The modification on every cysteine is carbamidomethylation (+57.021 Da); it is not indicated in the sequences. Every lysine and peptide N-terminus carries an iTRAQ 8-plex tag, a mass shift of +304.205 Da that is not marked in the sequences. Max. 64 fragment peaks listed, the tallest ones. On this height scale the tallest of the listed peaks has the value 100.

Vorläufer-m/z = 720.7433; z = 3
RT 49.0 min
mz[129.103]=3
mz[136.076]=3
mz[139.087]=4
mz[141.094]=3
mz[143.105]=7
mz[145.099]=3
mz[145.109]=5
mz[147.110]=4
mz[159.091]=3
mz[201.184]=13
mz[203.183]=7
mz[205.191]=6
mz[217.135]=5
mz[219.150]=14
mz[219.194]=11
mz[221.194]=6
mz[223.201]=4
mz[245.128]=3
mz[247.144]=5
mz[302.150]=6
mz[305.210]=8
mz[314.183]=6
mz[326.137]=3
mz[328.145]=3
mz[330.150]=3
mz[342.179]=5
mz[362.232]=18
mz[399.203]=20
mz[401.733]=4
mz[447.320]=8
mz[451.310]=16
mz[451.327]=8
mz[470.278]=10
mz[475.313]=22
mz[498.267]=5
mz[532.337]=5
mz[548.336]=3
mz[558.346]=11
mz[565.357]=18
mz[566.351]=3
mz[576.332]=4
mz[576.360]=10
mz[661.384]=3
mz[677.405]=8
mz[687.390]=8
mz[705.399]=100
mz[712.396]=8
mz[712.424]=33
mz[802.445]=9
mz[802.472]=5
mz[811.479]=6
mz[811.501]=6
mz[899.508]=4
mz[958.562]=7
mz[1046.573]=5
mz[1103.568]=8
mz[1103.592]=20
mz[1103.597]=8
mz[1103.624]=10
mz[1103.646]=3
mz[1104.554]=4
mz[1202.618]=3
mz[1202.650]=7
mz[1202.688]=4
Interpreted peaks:
705.399	b_4
712.424	y_3
475.313	b_2
399.203	int PPFG
362.232	b_1
565.357	y_2
451.310	y_1
558.346	b_3-H2O
576.360	b_3
1103.597	b_8
677.405	a_4
305.210	intact tag
687.390	b_4-H2O
447.320	a_2
958.562	y_5
811.501	y_4
302.150	int PFG
247.144	int VF
1046.573	b_7
498.267	int PPFGV
802.472	b_5
342.179	int PPF
1202.688	b_9
899.508	b_6
548.336	y_2-NH3
245.128	int PF
Call: GITEPPFGVFVFNK - 0.99
Modified residues: only the fixed ones | Molecular formula: C90[13C]14H158N22[15N]2O25 | Theoretical neutral mass: 2159.2240 Da | Error: -7.4 ppm | Intensity explained: 60% | Bond coverage: 13 of 13 | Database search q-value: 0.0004 | From protein: Cadherin domain-containing protein (DSG2, A0ABI7XP77) | Protein positions: 288-301 | Observed mass: 2159.208 Da

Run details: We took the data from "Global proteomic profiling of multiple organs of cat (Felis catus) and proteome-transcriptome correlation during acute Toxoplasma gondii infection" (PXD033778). Biological source: Felis catus. Experimental condition: time: 7 days post-infection. Protease for the digest: trypsin. For these measurements the instrument was TripleTOF 5600.